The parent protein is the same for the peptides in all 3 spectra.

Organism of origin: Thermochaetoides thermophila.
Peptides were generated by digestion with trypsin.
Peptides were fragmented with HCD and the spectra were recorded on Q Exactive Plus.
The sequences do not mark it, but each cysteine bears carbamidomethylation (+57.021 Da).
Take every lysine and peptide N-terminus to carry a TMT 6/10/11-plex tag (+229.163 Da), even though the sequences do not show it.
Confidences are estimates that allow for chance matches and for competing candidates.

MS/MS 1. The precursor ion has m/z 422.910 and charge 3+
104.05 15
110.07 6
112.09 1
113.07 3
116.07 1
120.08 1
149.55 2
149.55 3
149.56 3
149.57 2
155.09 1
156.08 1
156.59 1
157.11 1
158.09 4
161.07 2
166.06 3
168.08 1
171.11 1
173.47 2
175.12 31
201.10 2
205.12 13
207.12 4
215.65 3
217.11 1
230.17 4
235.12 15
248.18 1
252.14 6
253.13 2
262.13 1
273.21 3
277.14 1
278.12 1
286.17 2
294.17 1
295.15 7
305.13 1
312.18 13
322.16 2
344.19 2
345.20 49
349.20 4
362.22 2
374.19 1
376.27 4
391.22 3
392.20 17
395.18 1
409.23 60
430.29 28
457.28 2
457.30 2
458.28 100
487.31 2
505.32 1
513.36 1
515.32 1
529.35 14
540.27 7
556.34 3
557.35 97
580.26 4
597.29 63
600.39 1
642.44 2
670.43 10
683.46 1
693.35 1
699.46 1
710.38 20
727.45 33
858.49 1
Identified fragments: 175.12 y1; 312.18 y2; 156.59 y2++; 409.23 y3; 205.12 y3++; 540.27 y4; 597.29 y5; 710.38 y6; 345.20 b1; 458.28 b2; 557.35 b3; 670.43 b4; 727.45 b5; 858.49 b6; 157.11 y1-H2O; 158.09 y1-NH3; 294.17 y2-H2O; 295.15 y2-NH3; 391.22 y3-H2O; 392.20 y3-NH3; 262.13 y4-NH3++; 580.26 y5-NH3; 693.35 y6-NH3; 430.29 a2; 529.35 a3; 642.44 a4; 699.46 a5; 171.11 int. IG; 207.12 int. PH-CO; 235.12 int. PH; 104.05 immonium M; 110.07 immonium H; 112.09 immonium R-NH3; 230.17 tag ion
Proposed peptide: DIVIGMPHR, very strong, 99%

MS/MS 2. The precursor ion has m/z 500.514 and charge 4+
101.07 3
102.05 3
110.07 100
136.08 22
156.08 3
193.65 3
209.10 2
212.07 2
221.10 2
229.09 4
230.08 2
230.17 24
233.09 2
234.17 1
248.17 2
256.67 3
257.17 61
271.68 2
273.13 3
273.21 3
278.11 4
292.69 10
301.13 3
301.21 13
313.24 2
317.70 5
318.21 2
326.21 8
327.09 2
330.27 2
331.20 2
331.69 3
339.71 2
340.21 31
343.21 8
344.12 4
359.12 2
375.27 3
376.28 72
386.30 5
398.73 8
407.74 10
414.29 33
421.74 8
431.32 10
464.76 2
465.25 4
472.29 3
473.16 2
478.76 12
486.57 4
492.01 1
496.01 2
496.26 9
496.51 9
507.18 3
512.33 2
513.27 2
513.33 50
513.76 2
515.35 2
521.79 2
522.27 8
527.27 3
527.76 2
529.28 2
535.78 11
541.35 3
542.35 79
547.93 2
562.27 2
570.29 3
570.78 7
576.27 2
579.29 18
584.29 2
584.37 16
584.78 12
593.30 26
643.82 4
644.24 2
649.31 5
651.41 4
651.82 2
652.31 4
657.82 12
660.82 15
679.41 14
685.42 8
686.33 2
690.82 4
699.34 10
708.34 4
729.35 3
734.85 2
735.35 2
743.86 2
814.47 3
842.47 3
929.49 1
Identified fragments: 376.28 y1; 513.33 y2; 257.17 y2++; 584.37 y3; 292.69 y3++; 685.42 y4; 343.21 y4++; 814.47 y5; 407.74 y5++; 929.49 y6; 465.25 y6++; 522.27 y7++; 579.29 y8++; 660.82 y9++; 729.35 y10++; 486.57 y10+++; 301.21 b1; 414.29 b2; 542.35 b3; 679.41 b4; 340.21 b4++; 842.47 b5; 421.74 b5++; 478.76 b6++; 535.78 b7++; 593.30 b8++; 657.82 b9++; 708.34 b10++; 743.86 b11++; 398.73 y5-H2O++; 513.76 y7-NH3++; 570.29 y8-H2O++; 570.78 y8-NH3++; 651.82 y9-H2O++; 652.31 y9-NH3++; 331.20 b4-H2O++; 331.69 b4-NH3++; 527.27 b7-NH3++; 584.29 b8-H2O++; 584.78 b8-NH3++; 649.31 b9-NH3++; 699.34 b10-H2O++; 734.85 b11-H2O++; 273.21 a1; 386.30 a2; 651.41 a4; 496.01 precursor-H2O++++; 496.26 precursor-NH3++++; 209.10 int. AH; 229.09 int. NN; 230.08 int. ND; 273.13 int. HY-CO; 278.11 int. YN; 301.13 int. HY; 344.12 int. NND; 359.12 int. NDE; 473.16 int. NNDE; 507.18 int. YNND; 101.07 immonium Q; 102.05 immonium E; 110.07 immonium H; 136.08 immonium Y; 230.17 tag ion; 496.51 precursor-NH3++++ iso1; 735.35 b11-H2O++ iso1
Proposed peptide: AIQHYNNDETAHK, very strong, 99%

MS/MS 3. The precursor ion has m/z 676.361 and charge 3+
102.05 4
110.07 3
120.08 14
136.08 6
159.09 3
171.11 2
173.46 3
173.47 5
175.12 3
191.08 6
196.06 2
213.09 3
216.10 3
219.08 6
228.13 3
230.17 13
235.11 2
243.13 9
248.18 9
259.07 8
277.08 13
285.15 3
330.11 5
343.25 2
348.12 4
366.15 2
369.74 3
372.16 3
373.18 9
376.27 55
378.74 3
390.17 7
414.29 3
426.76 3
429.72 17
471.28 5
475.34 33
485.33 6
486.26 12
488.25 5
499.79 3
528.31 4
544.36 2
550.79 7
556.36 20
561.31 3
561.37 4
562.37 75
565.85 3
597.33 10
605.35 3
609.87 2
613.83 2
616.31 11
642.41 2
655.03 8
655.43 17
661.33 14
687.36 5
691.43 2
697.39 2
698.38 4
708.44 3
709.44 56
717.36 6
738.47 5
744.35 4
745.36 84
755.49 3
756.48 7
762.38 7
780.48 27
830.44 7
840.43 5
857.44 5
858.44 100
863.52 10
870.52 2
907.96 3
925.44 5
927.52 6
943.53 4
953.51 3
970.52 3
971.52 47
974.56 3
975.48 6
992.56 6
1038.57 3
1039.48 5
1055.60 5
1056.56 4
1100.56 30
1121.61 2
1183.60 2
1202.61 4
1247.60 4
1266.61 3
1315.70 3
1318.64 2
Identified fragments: 376.27 y1; 475.34 y2; 562.37 y3; 709.44 y4; 780.48 y5; 927.52 y6; 1056.56 y7; 488.25 b2; 616.31 b3; 745.36 b4; 858.44 b5; 971.52 b6; 1100.56 b7; 1247.60 b8; 1318.64 b9; 544.36 y3-H2O; 691.43 y4-H2O; 863.52 y6-CH4SO; 992.56 y7-CH4SO; 840.43 b5-H2O; 953.51 b6-H2O; 1183.60 b8-CH4SO; 717.36 a4; 830.44 a5; 943.53 a6; 655.03 precursor-CH4SO+++; 191.08 int. M[+15.9949]A-CO; 219.08 int. M[+15.9949]A; 235.11 int. FS; 243.13 int. EL; 259.07 int. EM[+15.9949]-H2O; 277.08 int. EM[+15.9949]; 330.11 int. EM[+15.9949]A-H2O; 348.12 int. EM[+15.9949]A; 366.15 int. M[+15.9949]AF; 372.16 int. LEM[+15.9949]-H2O; 390.17 int. LEM[+15.9949]; 102.05 immonium E; 120.08 immonium F; 230.17 tag ion
Proposed peptide: EEQELLEM[+15.9949]AFSVK, very strong, 99%

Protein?
2-oxoglutarate dehydrogenase, mitochondrial (CTHT_0001270, G0RZ09, Chaetomium thermophilum).

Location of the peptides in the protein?
DIVIGMPHR (318-326), AIQHYNNDETAHK (403-415), EEQELLEMAFSVK (1023-1035).

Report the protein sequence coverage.
35 of 1042 residues (3%).